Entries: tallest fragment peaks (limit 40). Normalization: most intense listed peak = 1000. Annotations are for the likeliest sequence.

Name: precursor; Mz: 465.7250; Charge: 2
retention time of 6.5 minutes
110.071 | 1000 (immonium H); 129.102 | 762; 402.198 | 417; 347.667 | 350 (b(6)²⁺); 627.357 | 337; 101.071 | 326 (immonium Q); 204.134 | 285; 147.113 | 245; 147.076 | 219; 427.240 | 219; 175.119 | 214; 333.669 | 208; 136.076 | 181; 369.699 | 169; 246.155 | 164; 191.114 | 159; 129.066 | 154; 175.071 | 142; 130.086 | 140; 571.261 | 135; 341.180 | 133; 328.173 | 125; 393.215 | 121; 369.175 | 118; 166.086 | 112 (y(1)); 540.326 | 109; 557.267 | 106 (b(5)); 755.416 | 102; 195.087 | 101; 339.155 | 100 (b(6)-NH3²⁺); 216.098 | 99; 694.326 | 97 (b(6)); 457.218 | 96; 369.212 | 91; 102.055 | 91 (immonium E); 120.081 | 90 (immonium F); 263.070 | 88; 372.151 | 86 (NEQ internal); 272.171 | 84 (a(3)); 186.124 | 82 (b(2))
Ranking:
- KGNEQHAF [0.55]

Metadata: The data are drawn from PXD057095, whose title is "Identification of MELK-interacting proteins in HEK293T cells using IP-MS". Sampled organism(s): Homo sapiens. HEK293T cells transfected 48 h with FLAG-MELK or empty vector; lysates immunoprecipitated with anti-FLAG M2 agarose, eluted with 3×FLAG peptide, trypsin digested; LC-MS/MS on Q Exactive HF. Conditions of this sample: strain: HEK293T; material: cell lysate; extract: anti-FLAG immunoprecipitate, 3×FLAG peptide eluate; time: 48 h after transfection. Digest: trypsin. Instrument: Q Exactive HF, HCD.